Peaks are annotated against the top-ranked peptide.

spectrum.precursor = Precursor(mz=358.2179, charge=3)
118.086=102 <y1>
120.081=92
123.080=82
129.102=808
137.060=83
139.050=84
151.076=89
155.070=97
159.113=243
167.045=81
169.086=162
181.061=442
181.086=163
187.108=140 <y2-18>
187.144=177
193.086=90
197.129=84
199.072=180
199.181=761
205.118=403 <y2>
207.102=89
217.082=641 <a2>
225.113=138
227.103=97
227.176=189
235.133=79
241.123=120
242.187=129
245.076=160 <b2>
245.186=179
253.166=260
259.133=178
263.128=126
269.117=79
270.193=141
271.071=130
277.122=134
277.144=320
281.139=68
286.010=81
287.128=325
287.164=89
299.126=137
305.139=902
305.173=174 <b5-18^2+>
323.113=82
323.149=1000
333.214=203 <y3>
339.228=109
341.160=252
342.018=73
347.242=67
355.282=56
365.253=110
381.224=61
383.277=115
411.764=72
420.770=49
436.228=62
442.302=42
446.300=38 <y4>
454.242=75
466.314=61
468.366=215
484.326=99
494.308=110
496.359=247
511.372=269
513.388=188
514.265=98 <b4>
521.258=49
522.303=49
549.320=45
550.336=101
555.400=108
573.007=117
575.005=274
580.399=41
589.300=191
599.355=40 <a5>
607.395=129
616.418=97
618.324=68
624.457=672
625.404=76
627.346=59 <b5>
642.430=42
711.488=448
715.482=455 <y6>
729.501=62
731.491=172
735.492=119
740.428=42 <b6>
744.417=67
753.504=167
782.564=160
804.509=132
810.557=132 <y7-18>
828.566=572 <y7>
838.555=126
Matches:
- DEIRLLKSV (99%)
Modified residues: none | Calculated mass: 1071.6288 Da | Precursor mass error: +2.8 ppm | Explained intensity: 18% | Bonds covered: 7 of 8 | Source protein: SRSF protein kinase 1 (SRPK1, Q96SB4) | Protein positions: 123-131 | Organism: Homo sapiens | Stretches of unproven order: D1-E2

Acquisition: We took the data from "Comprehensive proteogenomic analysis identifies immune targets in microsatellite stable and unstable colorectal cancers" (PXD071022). The sample analysed here came from Homo sapiens. The analysis was done without digesting the sample with a protease. Mass spectrometer used: Orbitrap Ascend.